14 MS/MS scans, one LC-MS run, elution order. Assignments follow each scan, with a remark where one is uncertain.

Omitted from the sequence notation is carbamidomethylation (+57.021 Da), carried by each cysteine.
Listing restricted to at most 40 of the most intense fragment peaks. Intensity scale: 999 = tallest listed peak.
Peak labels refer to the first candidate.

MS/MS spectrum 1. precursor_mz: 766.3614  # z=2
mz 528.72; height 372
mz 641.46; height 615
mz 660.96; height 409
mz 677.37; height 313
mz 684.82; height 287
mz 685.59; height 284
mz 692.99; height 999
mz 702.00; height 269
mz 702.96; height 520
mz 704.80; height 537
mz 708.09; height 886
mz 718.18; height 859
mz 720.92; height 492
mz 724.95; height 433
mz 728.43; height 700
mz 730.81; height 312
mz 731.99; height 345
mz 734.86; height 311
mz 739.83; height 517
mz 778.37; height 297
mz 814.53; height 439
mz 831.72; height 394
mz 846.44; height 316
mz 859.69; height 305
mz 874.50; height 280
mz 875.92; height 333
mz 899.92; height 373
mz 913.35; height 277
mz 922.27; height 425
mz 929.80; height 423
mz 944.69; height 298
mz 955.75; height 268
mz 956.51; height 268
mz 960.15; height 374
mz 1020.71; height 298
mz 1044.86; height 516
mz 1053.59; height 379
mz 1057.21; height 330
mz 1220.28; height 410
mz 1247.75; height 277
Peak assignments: 677.37 y6, 814.53 y7 +H, 913.35 y8 +V, 641.46 y12++, 718.18 b7
Shortlist:
1. SYSSGHVHLSSENK | 75%
Observed mass: 1530.708 Da

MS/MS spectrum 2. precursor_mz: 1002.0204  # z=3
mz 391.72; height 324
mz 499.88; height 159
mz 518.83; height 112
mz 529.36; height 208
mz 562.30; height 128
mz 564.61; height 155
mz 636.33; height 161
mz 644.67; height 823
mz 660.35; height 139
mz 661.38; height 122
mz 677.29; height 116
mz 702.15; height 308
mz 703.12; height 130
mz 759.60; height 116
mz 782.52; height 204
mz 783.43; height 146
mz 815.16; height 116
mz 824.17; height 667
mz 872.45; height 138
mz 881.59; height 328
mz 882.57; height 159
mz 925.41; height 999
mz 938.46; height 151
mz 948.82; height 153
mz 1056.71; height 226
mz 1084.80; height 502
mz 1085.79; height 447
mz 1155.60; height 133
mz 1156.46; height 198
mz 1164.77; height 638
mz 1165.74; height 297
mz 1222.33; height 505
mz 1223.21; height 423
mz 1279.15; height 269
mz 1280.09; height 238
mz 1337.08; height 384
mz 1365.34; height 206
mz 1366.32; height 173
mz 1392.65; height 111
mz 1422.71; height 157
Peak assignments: no ion series assigned
Shortlist: none found
Observed mass: 3003.039 Da

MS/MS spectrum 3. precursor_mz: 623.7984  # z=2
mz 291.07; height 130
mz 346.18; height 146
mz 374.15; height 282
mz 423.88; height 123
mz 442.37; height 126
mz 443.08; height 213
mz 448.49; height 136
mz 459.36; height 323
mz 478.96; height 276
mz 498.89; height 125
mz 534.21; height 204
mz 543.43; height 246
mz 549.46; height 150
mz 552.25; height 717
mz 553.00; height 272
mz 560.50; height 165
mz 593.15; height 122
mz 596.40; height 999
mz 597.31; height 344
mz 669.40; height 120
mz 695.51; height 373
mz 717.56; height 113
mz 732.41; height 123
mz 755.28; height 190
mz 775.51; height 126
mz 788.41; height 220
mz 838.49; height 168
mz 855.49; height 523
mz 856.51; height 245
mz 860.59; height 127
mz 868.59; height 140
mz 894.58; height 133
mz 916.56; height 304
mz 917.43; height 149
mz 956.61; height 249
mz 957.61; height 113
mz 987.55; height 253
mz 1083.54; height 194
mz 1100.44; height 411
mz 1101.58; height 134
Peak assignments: 459.36 y4, 596.40 y5 +H, 695.51 y6 +V, 855.49 y7 +C, 956.61 y8 +T, 478.96 y8++, 291.07 b2 +[Formyl]-DF, 552.25 b4 +TC, 788.41 b6 +VH, 916.56 b7 +Q, 987.55 b8 +A, 1100.44 b9 +L, 442.37 y4-NH3, 838.49 y7-NH3, 374.15 b3-H2O, 534.21 b4-H2O, 1083.54 b9-NH3, 597.31 y5 isotope, 856.51 y7 isotope, 917.43 b7 isotope, 957.61 y8 isotope, 1101.58 b9 isotope
Shortlist:
1. [Formyl]-DFTCVHQALK | 85%
Modified residues: formylation on the N-terminus | Chemical formula: C54H83N15O17S | Backbone bonds with an ion: 8 of 9 | Protein: Plasma protease C1 inhibitor (SERPING1, P05155) | Observed mass: 1245.582 Da | Residues whose order the peaks leave open: D1-F2

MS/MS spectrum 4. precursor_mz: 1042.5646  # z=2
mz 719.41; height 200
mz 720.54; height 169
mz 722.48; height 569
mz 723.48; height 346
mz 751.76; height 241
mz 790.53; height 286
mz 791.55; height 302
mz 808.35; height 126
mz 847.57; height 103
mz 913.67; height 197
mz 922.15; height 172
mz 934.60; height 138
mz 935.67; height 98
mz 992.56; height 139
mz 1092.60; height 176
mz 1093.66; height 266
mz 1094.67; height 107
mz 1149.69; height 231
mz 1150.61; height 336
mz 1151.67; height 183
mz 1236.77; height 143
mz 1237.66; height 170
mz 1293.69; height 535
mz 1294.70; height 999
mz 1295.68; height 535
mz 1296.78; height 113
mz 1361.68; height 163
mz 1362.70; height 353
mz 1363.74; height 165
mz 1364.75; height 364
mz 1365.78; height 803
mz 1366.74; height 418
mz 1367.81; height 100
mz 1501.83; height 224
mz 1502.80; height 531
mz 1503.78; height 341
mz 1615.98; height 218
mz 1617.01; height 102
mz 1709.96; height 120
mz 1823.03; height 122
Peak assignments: no ion series assigned
Shortlist: none found
Observed mass: 2083.115 Da

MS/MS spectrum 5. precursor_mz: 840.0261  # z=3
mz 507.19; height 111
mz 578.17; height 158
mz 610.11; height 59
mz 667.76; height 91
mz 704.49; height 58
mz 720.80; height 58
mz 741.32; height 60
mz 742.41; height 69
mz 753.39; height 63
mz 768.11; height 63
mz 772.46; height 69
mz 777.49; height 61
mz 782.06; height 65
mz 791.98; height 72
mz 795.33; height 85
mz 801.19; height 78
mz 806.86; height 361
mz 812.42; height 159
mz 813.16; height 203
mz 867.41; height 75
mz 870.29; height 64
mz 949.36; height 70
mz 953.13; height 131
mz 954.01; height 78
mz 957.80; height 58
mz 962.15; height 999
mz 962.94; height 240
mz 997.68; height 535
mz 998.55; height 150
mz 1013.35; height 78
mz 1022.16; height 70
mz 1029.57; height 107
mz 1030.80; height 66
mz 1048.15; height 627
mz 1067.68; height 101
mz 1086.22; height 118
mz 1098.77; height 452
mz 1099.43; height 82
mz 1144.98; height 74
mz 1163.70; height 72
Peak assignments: 867.41 y7, 742.41 y12++, 791.98 y13++ +V, 962.15 y16++ +PDQ, 997.68 y17++ +A, 1048.15 y18++ +T, 1098.77 y19++ +T, 704.49 b12++, 1086.22 b18++, 953.13 y16-H2O++, 507.19 b4-H2O, 578.17 b5-H2O
Shortlist:
1. [Formyl]-M[Oxidation]FTTAPDQVDKEDEDFQESNK | 80%
Observed mass: 2517.056 Da

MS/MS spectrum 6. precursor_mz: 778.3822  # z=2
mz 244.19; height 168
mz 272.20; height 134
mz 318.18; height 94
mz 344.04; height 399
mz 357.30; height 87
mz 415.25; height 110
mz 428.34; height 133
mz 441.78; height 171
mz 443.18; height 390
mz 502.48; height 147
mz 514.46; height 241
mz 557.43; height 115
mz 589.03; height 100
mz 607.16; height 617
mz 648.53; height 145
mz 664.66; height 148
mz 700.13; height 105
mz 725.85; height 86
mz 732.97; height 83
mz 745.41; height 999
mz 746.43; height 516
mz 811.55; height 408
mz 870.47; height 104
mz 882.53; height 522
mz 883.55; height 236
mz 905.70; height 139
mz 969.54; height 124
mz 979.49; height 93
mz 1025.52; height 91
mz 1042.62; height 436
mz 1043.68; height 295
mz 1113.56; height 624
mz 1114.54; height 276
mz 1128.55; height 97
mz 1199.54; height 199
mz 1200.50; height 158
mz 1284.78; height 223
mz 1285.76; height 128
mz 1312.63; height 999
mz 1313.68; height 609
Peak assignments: 244.19 y2 +PK, 357.30 y3 +L, 428.34 y4 +A, 648.53 y6 +GY, 745.41 y7 +P, 882.53 y8 +H, 441.78 y8++, 1042.62 y9 +C, 1113.56 y10 +A, 557.43 y10++, 607.16 y11++ +V, 664.66 y12++ +D, 344.04 b3 +[Formyl]-SID, 443.18 b4 +V, 514.46 b5 +A, 811.55 b7 +CH, 1128.55 b10 +PGY, 1199.54 b11 +A, 1312.63 b12 +L, 1025.52 y9-NH3, 415.25 a4, 746.43 y7 isotope, 883.55 y8 isotope, 1043.68 y9 isotope, 1114.54 y10 isotope, 1200.50 b11 isotope, 1313.68 b12 isotope
Shortlist:
1. [Formyl]-SIDVACHPGYALPK | 85%
Modified residues: formylation on the N-terminus | Chemical formula: C69H106N18O21S | Backbone bonds with an ion: 10 of 13 | Protein: Complement factor H (CFH, P08603) | Observed mass: 1554.750 Da | Residues whose order the peaks leave open: S1-I2, G9-Y10, P13-K14

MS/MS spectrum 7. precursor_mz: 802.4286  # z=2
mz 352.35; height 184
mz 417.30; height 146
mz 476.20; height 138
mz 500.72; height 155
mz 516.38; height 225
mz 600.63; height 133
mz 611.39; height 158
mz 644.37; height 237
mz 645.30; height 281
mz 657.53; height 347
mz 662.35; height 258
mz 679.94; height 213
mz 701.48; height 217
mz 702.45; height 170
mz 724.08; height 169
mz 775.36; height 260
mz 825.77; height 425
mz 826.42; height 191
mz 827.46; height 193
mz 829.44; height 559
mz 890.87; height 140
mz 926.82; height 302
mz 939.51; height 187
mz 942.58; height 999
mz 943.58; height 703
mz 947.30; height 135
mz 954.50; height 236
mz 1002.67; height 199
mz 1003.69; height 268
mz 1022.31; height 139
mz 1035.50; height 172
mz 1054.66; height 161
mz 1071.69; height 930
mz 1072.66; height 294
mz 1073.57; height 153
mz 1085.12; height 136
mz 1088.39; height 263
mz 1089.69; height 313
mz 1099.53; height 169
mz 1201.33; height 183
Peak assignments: 417.30 y4, 701.48 y7 +NAV, 829.44 y8 +Q, 942.58 y9 +I, 1071.69 y10 +E, 600.63 y11++ +K, 657.53 y12++ +N, 662.35 b5, 775.36 b6 +I, 1088.39 b9 +QNA, 679.94 b12++ +VNG, 1054.66 y10-NH3, 644.37 b5-H2O, 645.30 b5-NH3, 516.38 y5 or b4-NH3, 943.58 y9 isotope, 1072.66 y10 isotope
Shortlist:
1. [Formyl]-YVNKEIQNAVNGVK | 85%
Modified residues: formylation on the N-terminus | Chemical formula: C70H114N20O23 | Backbone bonds with an ion: 9 of 13 | Protein: Clusterin (CLU, P10909) | Observed mass: 1602.843 Da | Residues whose order the peaks leave open: Y1-V2, N8-A9, N11-G12, V13-K14

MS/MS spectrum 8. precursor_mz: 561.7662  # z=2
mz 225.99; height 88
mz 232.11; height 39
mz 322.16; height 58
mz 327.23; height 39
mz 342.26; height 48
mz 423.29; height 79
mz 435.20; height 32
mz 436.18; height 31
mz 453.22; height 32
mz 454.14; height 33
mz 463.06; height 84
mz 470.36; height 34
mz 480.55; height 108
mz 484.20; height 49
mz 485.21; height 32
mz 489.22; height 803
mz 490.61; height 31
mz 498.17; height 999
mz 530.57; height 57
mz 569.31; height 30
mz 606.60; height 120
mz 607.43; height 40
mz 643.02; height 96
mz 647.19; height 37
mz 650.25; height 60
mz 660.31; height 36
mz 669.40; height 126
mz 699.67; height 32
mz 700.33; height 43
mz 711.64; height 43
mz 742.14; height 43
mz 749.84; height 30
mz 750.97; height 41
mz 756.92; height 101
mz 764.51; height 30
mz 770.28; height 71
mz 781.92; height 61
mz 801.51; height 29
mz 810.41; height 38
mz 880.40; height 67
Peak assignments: 322.16 y2 +FR, 423.29 y3 +T, 669.40 y5 +DM, 770.28 y6 +T, 498.17 y8++ +PQ, 454.14 b4, 569.31 b5 +D, 700.33 b6 +M, 801.51 b7 +T, 880.40 y7-H2O, 489.22 y8-H2O++
Shortlist:
1. [Formyl]-VPQTDMTFR | 90%
Modified residues: formylation on the N-terminus | Chemical formula: C48H75N13O16S | Backbone bonds with an ion: 6 of 8 | Protein: Apolipoprotein B-100 (APOB, P04114) | Observed mass: 1121.518 Da | Residues whose order the peaks leave open: P2-Q3, F8-R9

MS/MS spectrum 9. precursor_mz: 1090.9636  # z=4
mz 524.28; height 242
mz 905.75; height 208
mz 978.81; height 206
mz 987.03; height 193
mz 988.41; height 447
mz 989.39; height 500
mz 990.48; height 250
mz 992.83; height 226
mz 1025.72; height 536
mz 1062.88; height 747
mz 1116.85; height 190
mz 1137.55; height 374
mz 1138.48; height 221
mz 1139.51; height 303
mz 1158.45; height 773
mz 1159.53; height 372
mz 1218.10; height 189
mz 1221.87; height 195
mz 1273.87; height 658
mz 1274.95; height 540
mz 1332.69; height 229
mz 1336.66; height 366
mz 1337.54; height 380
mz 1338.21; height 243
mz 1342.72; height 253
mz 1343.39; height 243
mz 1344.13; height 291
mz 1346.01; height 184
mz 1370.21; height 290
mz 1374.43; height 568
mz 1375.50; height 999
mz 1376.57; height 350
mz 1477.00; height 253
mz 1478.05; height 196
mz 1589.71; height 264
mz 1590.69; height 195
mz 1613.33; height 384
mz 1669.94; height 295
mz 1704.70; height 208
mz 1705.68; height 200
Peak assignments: 988.41 y8, 1158.45 y10 +GI, 1704.70 y15, 1374.43 y24++, 1375.50 y36+++, 524.28 b5, 1137.55 b10, 1342.72 b36+++, 1138.48 b10 isotope, 1159.53 y10 isotope, 1705.68 y15 isotope
Shortlist:
1. HVDGDQCLVLPLEHPCASLCCGHGTCIDGIGSFSCDCR isolated at M+1 | 90%
Modified residues: only the fixed ones | Chemical formula: C176H275N55O61S7 | Backbone bonds with an ion: 8 of 37 | Protein: Vitamin K-dependent protein C (PROC, P04070) | Observed mass: 4359.825 Da (M+1 peak) | Residues whose order the peaks leave open: H1-V2, D3-D5, Q6-L10, P11-H14, P15-H23, G24-D28, G29-I30, G31-D36, C37-R38

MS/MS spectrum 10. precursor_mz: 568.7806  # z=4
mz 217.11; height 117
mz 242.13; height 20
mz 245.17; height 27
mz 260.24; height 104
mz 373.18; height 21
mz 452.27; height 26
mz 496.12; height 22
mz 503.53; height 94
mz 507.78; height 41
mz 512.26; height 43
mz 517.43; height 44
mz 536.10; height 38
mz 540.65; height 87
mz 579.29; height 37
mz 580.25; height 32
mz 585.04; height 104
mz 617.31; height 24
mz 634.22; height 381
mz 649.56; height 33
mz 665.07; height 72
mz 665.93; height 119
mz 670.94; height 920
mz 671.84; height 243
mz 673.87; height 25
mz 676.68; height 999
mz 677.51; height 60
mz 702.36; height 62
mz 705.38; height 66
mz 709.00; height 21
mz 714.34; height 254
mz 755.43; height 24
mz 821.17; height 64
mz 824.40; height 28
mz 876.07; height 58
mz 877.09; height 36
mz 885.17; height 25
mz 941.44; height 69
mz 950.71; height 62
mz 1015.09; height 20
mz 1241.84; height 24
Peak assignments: 260.24 y2 +LK, 512.26 y4 +HD, 452.27 y7++ +YDL, 673.87 y11++, 755.43 y12++ +Y, 950.71 y15++ +FDQ, 634.22 y15+++, 714.34 y17+++ +IQ, 245.17 b2 +MI, 373.18 b3 +Q, 824.40 b13++, 242.13 y2-H2O, 540.65 y13-H2O+++, 217.11 a2, 676.68 y16+++ or b11-H2O++
Shortlist:
1. MIQFDQYIKDSYDLHDLK | 99%
Modified residues: none | Chemical formula: C103H154N24O32S | Backbone bonds with an ion: 9 of 17 | Protein: Apolipoprotein B-100 (APOB, P04114) | Observed mass: 2271.093 Da | Specificity: one end was not made by the enzyme | Residues whose order the peaks leave open: F4-Q6, I8-S11, Y12-D13, H15-D16, L17-K18

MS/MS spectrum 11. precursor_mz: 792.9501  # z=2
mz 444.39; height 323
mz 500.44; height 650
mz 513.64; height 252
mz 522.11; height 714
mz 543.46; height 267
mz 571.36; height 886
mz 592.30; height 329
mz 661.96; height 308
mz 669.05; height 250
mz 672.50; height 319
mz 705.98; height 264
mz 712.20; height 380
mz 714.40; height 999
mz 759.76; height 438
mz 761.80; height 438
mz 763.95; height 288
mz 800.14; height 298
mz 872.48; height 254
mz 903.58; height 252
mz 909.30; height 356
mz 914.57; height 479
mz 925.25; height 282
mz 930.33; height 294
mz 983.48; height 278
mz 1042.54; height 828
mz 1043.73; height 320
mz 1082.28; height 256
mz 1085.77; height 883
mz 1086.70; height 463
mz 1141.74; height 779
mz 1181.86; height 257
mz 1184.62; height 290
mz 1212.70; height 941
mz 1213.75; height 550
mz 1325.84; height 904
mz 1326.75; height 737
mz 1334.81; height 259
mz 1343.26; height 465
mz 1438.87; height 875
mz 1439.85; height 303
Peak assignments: 444.39 y4, 543.46 y5 +V, 672.50 y6 +E, 1085.77 y10, 500.44 b4, 714.40 b6 +TL, 1042.54 b9 +AQE, 1141.74 b10 +V, 571.36 b10++, 1212.70 b11 +A, 1325.84 b12 +L, 1438.87 b13 +L, 1184.62 a11, 1043.73 b9 isotope, 1086.70 y10 isotope, 1213.75 b11 isotope, 1326.75 b12 isotope, 1439.85 b13 isotope
Shortlist:
1. [Formyl]-SRLDTLAQEVALLK | 55%
2. S[Formyl]RLDTLAQEVALLK | 25%
The peaks do not settle the modification site.
Observed mass: 1583.886 Da

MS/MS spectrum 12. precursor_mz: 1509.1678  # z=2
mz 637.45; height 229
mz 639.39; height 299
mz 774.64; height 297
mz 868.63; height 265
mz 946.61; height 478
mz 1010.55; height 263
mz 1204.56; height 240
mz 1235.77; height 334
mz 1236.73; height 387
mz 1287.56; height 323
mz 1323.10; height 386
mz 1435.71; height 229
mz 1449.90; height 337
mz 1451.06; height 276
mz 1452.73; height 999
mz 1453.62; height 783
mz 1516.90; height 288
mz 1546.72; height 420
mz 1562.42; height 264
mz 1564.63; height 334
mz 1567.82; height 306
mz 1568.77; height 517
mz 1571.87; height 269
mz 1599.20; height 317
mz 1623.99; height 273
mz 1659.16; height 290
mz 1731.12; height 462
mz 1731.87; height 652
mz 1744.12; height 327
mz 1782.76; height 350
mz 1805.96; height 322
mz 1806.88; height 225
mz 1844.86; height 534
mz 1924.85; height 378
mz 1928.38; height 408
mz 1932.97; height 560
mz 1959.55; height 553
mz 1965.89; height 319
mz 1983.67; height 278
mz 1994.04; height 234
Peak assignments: 774.64 y6, 946.61 y8 +GD, 1235.77 y10 +CE, 1452.73 y12 +GC, 1567.82 y13 +D, 1844.86 y15 +NY, 1287.56 y22++, 1449.90 b13, 1435.71 y12-NH3, 637.45 b6-H2O, 1451.06 b13 isotope, 1453.62 y12 isotope
Shortlist:
1. ELISLVEDVSSNYDGCCEGDVVQCIR isolated at M+1 | 65%
2. ELISLVEDVSSN[Deamidated]YDGCCEGDVVQCIR | 10%
A deamidated peptide is hard to tell from a heavier isotope of the unmodified one.
Observed mass: 3016.321 Da (M+1 peak)

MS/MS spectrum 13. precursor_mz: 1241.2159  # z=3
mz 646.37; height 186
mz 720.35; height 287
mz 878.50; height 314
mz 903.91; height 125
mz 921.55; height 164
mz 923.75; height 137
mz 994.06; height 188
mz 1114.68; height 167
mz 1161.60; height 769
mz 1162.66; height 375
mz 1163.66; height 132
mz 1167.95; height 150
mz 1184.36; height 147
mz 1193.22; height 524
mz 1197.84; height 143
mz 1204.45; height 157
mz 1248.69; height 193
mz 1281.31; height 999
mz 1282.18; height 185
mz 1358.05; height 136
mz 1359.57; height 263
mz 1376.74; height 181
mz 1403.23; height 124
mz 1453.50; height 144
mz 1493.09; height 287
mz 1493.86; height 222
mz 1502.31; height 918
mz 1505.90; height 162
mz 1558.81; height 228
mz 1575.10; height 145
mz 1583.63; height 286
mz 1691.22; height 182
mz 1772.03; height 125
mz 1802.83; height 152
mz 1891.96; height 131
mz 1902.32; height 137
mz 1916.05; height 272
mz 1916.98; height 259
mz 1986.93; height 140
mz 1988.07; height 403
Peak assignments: 878.50 y8, 1161.60 y11 +PGE, 1248.69 y12 +S, 1376.74 y13 +Q, 1505.90 y14 +E, 903.91 y17++ +ATE, 1453.50 y26++, 1583.63 y28++ +YP, 720.35 b6, 1558.81 b13, 1802.83 b15 +ML, 1916.05 b16 +L, 1986.93 b17 +A, 994.06 b17++, 1281.31 b22++, 1358.05 b24++ +PG, 1114.68 b10-NH3, 1162.66 y11 isotope, 1916.98 b16 isotope
Shortlist:
1. [Formyl]-ADDKVYPGEQYTYMLLATEEQSPGEGDGNCVTR | 25%
Observed mass: 3720.626 Da

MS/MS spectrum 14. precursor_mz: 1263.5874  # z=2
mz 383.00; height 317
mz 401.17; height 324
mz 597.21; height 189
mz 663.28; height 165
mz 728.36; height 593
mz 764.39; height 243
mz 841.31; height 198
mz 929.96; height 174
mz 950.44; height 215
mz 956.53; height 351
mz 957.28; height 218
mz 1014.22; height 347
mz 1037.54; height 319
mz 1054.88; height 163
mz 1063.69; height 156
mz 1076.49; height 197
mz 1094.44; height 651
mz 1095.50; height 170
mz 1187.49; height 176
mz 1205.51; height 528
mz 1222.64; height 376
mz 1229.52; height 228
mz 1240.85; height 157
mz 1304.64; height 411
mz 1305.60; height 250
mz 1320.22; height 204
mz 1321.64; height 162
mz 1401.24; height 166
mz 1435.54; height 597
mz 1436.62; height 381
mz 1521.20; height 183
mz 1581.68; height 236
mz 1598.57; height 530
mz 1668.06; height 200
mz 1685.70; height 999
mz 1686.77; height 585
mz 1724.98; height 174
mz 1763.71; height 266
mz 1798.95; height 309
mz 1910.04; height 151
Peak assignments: 663.28 y5, 764.39 y6 +T, 950.44 y8 +GE, 1037.54 y9 +S, 1094.44 y10 +G, 1222.64 y11 +Q, 1321.64 y12 +V, 1435.54 y13 +N, 1598.57 y14 +Y, 1685.70 y15 +S, 1798.95 y16 +L, 956.53 y17++ +L, 1014.22 y18++ +D, 1063.69 y19++ +V, 401.17 b4, 728.36 b7 +VDL, 841.31 b8 +L, 1205.51 b11 +SYN, 1304.64 b12 +V, 1076.49 y10-H2O, 1581.68 y14-NH3, 597.21 b6-H2O, 1187.49 b11-H2O, 1095.50 y10 isotope, 1305.60 b12 isotope, 1436.62 y13 isotope, 1686.77 y15 isotope
Shortlist:
1. [Formyl]-ADSVVDLLSYNVQGSGETTYDHK | 85%
Modified residues: formylation on the N-terminus | Chemical formula: C108H164N28O42 | Backbone bonds with an ion: 14 of 22 | Protein: Apolipoprotein B-100 (APOB, P04114) | Observed mass: 2525.160 Da | Residues whose order the peaks leave open: A1-V4, G16-E17, T19-K23

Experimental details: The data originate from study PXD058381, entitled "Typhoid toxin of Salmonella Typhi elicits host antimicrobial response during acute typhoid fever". organism=Homo sapiens. The sample: material: blood plasma, immunodepleted of 14 abundant proteins. Digestion protease: trypsin. How were the spectra acquired? On LTQ Orbitrap Elite, using CID. Fragment m/z values are accurate only to about 0.5.